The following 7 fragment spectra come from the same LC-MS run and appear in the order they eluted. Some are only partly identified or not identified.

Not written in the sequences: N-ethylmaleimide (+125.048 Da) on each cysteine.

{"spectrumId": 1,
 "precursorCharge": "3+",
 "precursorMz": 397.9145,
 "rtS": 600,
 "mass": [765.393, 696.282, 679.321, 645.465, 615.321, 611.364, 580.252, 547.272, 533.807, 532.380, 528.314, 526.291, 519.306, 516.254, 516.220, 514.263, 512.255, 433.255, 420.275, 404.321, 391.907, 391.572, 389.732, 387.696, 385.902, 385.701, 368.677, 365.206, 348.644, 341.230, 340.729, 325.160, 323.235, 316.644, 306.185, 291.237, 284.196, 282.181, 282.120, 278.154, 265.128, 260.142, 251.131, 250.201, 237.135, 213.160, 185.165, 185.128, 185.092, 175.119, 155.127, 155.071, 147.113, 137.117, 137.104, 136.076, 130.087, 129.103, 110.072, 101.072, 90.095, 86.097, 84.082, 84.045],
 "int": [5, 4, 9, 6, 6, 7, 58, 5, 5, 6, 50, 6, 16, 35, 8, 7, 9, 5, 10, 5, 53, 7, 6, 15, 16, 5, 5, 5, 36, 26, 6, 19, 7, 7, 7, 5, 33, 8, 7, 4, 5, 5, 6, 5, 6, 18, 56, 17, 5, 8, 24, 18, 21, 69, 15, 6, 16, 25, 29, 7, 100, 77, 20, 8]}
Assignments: y1 +K[Label:13C(6)15N(2)] (155.127), y2 +K[Label:13C(6)15N(2)] (291.237), y3 +L (404.321), y4 +Q (532.380), y5 +L (645.465), y5^2 (323.235), y7^2 +GH (420.275), y9^2 +SE (528.314), b5 (547.272), b9^2 (519.306), y1-H2O (137.117), parent-H2O^3 (391.907), immonium E-H2O (84.045), immonium L/I (86.097), immonium Q (101.072), immonium H (110.072)
Likeliest peptide: K[Label:13C(6)15N(2)]SEGHLQLK[Label:13C(6)15N(2)]K[Label:13C(6)15N(2)] (prob. 0.99)
Molecular formula: C33[13C]18H90N10[15N]6O15
Error: +1.6 ppm
Matched intensity: 34%
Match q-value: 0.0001
Precursor neutral mass: 1190.722 Da
Order not shown by the fragments: S2-E3, G4-H5

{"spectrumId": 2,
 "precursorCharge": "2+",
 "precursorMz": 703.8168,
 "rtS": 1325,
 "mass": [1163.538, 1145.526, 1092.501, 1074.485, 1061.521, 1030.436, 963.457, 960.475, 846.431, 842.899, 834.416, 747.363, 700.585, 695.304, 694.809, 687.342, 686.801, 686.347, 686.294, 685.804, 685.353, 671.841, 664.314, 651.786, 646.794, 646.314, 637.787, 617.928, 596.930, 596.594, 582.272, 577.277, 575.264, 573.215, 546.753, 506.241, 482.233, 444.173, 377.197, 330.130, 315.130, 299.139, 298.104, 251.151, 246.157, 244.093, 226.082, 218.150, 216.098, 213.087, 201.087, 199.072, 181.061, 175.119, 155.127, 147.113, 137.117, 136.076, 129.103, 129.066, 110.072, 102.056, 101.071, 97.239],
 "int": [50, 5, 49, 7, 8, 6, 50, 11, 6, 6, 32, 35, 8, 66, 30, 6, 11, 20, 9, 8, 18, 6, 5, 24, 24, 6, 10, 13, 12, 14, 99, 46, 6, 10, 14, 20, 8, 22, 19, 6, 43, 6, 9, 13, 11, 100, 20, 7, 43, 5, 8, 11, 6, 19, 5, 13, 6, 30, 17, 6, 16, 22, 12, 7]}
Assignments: y1 +R (175.119), y2 +A (246.157), y3 +M (377.197), y4 +E (506.241), y5 +A (577.277), y7 +EK (834.416), y8 +E (963.457), y8^2 (482.233), y9 +Q[Deamidated] (1092.501), y9^2 (546.753), y10 +A (1163.538), y10^2 (582.272), y11^2 +E (646.794), b2 +NE (244.093), b3 +A (315.130), b4 +Q[Deamidated] (444.173), b5 +E (573.215), b9 (1030.436), y9-H2O (1074.485), y10-H2O (1145.526), y11-H2O^2 (637.787), b2-H2O (226.082), b3-NH3 (298.104), a2 (216.098), parent-H2O^2 (694.809), parent-NH3^2 (695.304), int EA (201.087), int EAQ[Deamidated] (330.130), immonium E (102.056)
Likeliest peptide: NEAQ[Deamidated]EEKAEMAR (prob. 0.99)
Molecular formula: C55H91N17O24S
Error: +3.3 ppm
Matched intensity: 68%
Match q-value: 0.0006
Precursor neutral mass: 1405.619 Da
Order not shown by the fragments: E6-K7

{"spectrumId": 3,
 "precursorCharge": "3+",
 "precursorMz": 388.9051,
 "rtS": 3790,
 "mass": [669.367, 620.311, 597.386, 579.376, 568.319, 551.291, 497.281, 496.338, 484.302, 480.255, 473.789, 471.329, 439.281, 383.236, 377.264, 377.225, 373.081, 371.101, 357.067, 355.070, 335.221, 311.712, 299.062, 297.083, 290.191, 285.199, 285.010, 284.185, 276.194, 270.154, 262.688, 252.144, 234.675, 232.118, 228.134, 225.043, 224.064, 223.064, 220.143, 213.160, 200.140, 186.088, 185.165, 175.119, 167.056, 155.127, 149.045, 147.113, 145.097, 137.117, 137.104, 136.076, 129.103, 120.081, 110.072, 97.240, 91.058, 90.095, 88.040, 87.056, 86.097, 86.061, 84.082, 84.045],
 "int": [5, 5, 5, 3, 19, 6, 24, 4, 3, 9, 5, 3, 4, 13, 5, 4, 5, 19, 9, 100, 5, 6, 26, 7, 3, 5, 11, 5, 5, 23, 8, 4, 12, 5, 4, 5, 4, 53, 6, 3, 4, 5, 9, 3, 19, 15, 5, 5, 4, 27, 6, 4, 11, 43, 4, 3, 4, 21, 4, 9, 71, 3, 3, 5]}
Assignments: y1 +K[Label:13C(6)15N(2)] (155.127), y2 +D (270.154), y3 +L (383.236), y4 +N (497.281), y5 +A (568.319), y6 +T (669.367), b2 +FK[Label:13C(6)15N(2)] (284.185), b4 +VL (496.338), b5 +T (597.386), y1-H2O (137.117), y2-H2O (252.144), y4-NH3 (480.255), y5-NH3 (551.291), b5-H2O (579.376), b5-H2O^2 (290.191), immonium L/I (86.097), immonium N (87.056), immonium D (88.040), immonium F (120.081)
Likeliest peptide: FK[Label:13C(6)15N(2)]VLTANLDK[Label:13C(6)15N(2)] (prob. 0.99)
Molecular formula: C41[13C]12H89N9[15N]4O15
Error: +4.3 ppm
Matched intensity: 39%
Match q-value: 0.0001
Precursor neutral mass: 1163.693 Da
Order not shown by the fragments: F1-K2, V3-L4

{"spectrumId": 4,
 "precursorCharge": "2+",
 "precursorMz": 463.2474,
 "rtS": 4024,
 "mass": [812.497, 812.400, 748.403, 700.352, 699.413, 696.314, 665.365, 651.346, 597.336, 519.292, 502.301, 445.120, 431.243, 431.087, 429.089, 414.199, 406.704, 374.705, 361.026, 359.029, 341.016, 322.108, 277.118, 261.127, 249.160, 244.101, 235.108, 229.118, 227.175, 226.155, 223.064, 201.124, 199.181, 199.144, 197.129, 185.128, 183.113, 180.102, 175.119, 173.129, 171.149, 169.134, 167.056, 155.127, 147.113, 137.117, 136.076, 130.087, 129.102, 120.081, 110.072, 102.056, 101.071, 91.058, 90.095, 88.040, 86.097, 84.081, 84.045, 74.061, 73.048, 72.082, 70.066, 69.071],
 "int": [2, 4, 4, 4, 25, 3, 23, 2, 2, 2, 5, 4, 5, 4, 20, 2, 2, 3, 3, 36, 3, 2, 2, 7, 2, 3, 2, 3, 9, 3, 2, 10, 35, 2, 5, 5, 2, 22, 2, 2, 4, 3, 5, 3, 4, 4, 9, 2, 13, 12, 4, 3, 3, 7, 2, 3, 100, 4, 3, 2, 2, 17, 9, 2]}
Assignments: y1 +R[Label:13C(6)15N(4)] (185.128), y4 +AFV (502.301), y5 +Y (665.365), y6 +M[Oxidation] (812.400), y6^2 (406.704), b2 +IM[Oxidation] (261.127), y6-CH4SO (748.403), y6-CH4SO^2 (374.705), b2-CH4SO (197.129), immonium V (72.082), immonium L/I (86.097), immonium F (120.081), immonium Y (136.076)
Likeliest peptide: IM[Oxidation]YAFVR[Label:13C(6)15N(4)] (prob. 0.45); alternatively anything else (prob. 0.55)
Precursor neutral mass: 924.480 Da

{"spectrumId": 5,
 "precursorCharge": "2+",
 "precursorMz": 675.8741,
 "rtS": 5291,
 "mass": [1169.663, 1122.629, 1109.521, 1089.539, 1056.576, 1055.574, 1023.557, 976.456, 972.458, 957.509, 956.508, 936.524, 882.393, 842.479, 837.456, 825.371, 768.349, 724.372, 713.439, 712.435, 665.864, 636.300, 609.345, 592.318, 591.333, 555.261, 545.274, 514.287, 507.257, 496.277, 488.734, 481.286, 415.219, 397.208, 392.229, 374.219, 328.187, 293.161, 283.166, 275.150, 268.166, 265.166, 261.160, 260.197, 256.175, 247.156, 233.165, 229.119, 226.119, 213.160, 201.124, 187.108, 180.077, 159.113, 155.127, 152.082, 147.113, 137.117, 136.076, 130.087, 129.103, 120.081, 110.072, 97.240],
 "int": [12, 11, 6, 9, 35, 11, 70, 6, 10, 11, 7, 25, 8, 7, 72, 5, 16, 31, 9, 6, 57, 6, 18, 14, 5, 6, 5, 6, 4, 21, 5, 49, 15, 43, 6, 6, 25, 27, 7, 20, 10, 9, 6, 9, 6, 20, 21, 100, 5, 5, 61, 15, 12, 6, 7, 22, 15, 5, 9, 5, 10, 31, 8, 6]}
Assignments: y1 +K[Label:13C(6)15N(2)] (155.127), y2 +T (256.175), y4 +PQ (481.286), y5 +Q (609.345), y6 +D (724.372), y7 +I (837.456), y8 +V (936.524), y9 +S (1023.557), y10 +V (1122.629), b2 +DL (229.119), b3 +V (328.187), b4 +S (415.219), b5 +V (514.287), y1-H2O (137.117), y5-H2O (591.333), y5-NH3 (592.318), b4-H2O (397.208), b5-H2O (496.277), a2 (201.124), int VS-CO (159.113), int VS (187.108), int LV (213.160), int QP (226.119)
Likeliest peptide: DLVSVIDQPQTK[Label:13C(6)15N(2)] (prob. 0.99)
Molecular formula: C52[13C]6H99N13[15N]2O21
Error: +4.0 ppm
Matched intensity: 55%
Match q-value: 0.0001
Precursor neutral mass: 1349.734 Da
Order not shown by the fragments: D1-L2, P9-Q10

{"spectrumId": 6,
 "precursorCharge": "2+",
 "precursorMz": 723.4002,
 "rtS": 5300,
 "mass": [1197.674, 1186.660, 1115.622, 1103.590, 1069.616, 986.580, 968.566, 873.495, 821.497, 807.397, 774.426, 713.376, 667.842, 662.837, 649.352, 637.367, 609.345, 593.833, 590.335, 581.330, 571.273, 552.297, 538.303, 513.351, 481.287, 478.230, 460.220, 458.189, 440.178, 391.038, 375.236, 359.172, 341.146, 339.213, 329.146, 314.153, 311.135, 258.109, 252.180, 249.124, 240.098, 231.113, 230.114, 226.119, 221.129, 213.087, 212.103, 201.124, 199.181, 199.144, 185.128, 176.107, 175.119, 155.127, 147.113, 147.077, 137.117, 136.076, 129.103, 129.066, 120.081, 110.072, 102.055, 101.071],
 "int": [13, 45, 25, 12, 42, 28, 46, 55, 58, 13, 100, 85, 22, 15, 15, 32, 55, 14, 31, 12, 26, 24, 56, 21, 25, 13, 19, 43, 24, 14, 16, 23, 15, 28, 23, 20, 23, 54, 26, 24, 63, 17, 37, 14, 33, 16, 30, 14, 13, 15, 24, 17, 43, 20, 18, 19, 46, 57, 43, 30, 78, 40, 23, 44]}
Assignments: y1 +K[Label:13C(6)15N(2)] (155.127), y2 +P (252.180), y3 +S (339.213), y5 +AQ (538.303), y6 +A (609.345), y8 +VL (821.497), y9 +F (968.566), y10 +T (1069.616), y11 +Q (1197.674), b2 +FT (249.124), b4 +QT (478.230), y1-H2O (137.117), y11-H2O^2 (590.335), b2-H2O (231.113), b3-H2O (359.172), b4-H2O (460.220), a2 (221.129), immonium Q (101.071), immonium F (120.081)
Likeliest peptide: FTQTFVLAAQSPK[Label:13C(6)15N(2)] (prob. 0.99)
Molecular formula: C61[13C]6H104N14[15N]2O19
Error: +3.7 ppm
Matched intensity: 34%
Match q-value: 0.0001
Precursor neutral mass: 1444.786 Da
Order not shown by the fragments: F1-T2, V6-L7, A9-Q10

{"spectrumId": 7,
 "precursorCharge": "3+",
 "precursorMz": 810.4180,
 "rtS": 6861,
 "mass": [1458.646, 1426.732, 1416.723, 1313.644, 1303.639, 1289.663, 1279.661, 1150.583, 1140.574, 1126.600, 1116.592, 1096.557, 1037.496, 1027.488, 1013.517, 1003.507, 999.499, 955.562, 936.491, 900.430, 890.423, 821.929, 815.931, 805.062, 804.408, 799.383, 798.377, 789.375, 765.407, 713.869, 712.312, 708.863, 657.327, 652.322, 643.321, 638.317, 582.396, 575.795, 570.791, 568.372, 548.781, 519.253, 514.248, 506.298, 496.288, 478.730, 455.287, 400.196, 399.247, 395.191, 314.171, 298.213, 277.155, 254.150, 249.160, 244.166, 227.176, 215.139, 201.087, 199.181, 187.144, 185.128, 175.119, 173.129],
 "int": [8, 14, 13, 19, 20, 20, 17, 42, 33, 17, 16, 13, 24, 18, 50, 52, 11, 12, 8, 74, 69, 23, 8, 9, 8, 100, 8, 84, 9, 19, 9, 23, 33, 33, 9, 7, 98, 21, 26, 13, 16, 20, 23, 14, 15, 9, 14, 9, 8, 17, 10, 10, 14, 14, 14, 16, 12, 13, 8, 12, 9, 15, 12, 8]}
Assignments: none made
Likeliest peptide: no reliable match
Precursor neutral mass: 2428.232 Da

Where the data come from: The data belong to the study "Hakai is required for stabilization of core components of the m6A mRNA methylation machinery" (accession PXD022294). The sample material stems from Drosophila melanogaster. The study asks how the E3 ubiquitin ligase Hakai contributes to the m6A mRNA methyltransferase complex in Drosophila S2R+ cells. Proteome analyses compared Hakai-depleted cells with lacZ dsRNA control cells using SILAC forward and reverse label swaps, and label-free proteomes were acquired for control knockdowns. Digest: trypsin. Instrument and fragmentation method: Q Exactive Plus, HCD.